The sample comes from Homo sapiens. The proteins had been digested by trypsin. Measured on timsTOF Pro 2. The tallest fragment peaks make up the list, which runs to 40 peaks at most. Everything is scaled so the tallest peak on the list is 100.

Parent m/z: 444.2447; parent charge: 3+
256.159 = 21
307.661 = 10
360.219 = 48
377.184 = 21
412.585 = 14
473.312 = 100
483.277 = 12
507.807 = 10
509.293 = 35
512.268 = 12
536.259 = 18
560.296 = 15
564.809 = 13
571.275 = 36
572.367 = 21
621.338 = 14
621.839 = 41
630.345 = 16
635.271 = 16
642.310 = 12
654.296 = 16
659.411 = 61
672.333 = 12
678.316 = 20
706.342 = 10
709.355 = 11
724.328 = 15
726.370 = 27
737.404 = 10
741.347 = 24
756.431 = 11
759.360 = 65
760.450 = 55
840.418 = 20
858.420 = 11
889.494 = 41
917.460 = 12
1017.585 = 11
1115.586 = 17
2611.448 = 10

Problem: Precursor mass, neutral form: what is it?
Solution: Neutral mass = 3 × (m/z − 1.00728) = 1329.712 Da.

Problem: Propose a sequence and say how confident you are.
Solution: AQNKETSVLAAAK (99%)

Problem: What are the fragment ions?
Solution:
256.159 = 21 ?
307.661 = 10 ?
360.219 = 48 y4
377.184 = 21 ?
412.585 = 14 ?
473.312 = 100 y5
483.277 = 12 ?
507.807 = 10 ?
509.293 = 35 y10^2+
512.268 = 12 ?
536.259 = 18 ?
560.296 = 15 ?
564.809 = 13 ?
571.275 = 36 b5
572.367 = 21 y6
621.338 = 14 y12-H2O^2+
621.839 = 41 y12-NH3^2+
630.345 = 16 y12^2+
635.271 = 16 ?
642.310 = 12 ?
654.296 = 16 ?
659.411 = 61 y7
672.333 = 12 b6
678.316 = 20 ?
706.342 = 10 ?
709.355 = 11 ?
724.328 = 15 ?
726.370 = 27 ?
737.404 = 10 ?
741.347 = 24 b7-H2O
756.431 = 11 ?
759.360 = 65 b7
760.450 = 55 y8
840.418 = 20 b8-H2O
858.420 = 11 b8
889.494 = 41 y9
917.460 = 12 ?
1017.585 = 11 y10
1115.586 = 17 ?
2611.448 = 10 ?

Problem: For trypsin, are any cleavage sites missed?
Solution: 1 missed, following K4.

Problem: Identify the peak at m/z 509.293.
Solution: Assignment for m/z 509.293: y10^2+, i.e. the last 10 residues (KETSVLAAAK), charge 2+.

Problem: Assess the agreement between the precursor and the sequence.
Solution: theoretical_mz=444.2490; error=-9.7 ppm.

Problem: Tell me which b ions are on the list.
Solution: b5, b6, b7 and b8.